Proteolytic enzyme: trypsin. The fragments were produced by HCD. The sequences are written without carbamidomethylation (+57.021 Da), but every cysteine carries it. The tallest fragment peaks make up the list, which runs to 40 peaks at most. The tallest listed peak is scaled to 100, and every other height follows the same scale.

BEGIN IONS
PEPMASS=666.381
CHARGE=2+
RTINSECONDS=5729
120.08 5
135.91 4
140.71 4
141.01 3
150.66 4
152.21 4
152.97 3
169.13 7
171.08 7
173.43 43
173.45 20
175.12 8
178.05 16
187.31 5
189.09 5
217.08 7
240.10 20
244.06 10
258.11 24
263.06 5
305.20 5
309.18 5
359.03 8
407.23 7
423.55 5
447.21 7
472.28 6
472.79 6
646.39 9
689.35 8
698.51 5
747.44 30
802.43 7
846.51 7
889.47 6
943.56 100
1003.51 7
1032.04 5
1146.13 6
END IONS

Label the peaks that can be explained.
m/z 175.12: y1 +R
m/z 646.39: y6
m/z 747.44: y7 +T
m/z 846.51: y8 +V
m/z 943.56: y9 +P
m/z 472.28: y9^2+
m/z 189.09: b2 +ST
m/z 171.08: b2-H2O
m/z 258.11: b3-H2O

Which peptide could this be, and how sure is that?
STSLPVTGTSILR 99%

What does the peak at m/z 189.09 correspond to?
The m/z 189.09 peak is b2, meaning the first 2 residues (ST), charge 1+.

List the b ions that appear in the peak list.
b2.

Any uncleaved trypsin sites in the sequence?
Missed cleavages: none.